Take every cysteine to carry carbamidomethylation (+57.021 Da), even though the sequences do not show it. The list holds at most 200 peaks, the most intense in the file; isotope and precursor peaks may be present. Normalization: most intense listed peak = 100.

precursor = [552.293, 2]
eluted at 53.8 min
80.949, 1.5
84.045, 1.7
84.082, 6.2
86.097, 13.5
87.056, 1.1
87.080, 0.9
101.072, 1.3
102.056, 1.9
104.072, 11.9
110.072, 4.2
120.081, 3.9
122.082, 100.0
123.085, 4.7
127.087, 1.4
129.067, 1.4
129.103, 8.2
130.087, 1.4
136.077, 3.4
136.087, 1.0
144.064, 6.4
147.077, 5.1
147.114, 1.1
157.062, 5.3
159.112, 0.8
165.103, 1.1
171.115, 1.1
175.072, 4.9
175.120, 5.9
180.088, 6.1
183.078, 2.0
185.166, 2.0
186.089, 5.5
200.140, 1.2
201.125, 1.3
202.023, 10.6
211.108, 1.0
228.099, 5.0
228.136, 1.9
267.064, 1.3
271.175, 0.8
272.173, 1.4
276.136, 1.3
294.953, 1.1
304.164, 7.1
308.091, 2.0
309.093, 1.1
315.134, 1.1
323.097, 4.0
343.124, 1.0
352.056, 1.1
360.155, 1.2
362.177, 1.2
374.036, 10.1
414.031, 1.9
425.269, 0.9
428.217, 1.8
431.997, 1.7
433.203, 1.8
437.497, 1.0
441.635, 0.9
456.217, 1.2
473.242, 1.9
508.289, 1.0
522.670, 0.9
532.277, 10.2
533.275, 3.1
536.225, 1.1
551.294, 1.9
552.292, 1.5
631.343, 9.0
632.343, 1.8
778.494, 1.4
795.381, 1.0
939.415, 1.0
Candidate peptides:
* SSANLVVEER (confidence 0.99)
Cleavages seen: 7 of 9
From protein: Kettin, putative (IscW_ISCW017764, B7PGA6)
Residues: 4304-4313
Species: Ixodes scapularis
Precursor neutral mass: 1102.571 Da
Order not shown by the fragments: A3-N4
Ion assignments:
y1: 175.120
y2: 304.164
y3: 433.203
y4: 532.277
y5: 631.343
b2: 175.072
b4: 360.155
b5: 473.242
b2-H2O: 157.062
b3-H2O: 228.099
b4-NH3: 343.124
b5-NH3: 456.217
a2: 147.077
prec++: 552.292
imm E-H2O: 84.045
imm L/I: 86.097
imm N: 87.056
imm E: 102.056
y5 13C: 632.343

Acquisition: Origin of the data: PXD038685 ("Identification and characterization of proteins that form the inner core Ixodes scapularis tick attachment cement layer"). Species in the dataset: Ixodes scapularis and Oryctolagus cuniculus. Experimental condition: extract: urea protein extract, trypsin digest. The proteins were cleaved with trypsin. Data acquired on Q Exactive HF.